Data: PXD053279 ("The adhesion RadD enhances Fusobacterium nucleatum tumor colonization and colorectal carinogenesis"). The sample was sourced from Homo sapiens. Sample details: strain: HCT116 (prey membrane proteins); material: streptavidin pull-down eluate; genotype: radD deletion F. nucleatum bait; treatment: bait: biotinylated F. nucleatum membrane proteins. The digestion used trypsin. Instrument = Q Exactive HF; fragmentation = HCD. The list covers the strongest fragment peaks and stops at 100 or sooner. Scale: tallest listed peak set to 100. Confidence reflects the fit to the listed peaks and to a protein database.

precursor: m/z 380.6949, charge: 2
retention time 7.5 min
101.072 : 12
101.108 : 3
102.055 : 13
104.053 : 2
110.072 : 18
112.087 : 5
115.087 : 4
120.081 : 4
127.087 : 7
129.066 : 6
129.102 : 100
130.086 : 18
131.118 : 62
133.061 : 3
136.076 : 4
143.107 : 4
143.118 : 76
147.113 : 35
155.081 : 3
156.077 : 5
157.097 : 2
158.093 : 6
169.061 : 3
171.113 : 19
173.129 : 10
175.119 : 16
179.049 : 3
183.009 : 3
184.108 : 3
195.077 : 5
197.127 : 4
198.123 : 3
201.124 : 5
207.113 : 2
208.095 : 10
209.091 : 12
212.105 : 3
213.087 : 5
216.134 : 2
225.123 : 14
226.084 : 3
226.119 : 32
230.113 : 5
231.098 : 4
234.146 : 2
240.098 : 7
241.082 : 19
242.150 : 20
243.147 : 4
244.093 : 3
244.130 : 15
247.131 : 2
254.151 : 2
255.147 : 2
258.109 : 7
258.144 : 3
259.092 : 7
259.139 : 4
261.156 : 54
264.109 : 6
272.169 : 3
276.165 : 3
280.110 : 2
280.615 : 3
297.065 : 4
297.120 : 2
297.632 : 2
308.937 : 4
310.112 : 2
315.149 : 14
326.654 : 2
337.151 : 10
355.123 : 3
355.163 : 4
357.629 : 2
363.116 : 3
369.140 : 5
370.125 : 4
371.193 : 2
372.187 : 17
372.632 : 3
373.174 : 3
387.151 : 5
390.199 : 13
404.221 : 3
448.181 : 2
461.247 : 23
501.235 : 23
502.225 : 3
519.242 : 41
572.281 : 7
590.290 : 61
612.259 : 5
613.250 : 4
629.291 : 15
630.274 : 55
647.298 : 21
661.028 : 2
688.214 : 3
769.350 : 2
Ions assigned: y1 +K = 147.113, y2 +N = 261.156, y3 +E = 390.199, y4 +E = 519.242, b2 +GI = 171.113, b3 +A = 242.150, b4 +E = 371.193, y1-H2O = 129.102, y1-NH3 = 130.086, y2-H2O = 243.147, y2-NH3 = 244.130, y3-H2O = 372.187, y3-NH3 = 373.174, y4-H2O = 501.235, a2 = 143.118, imm. K = 101.108, imm. E = 102.055
Hits:
#1 GIAEENK (98%)
Modified residues: none
Formula: C31H53N9O13
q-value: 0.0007
Organism: Homo sapiens
Observed mass: 759.375 Da
Order taken from the database: G1-I2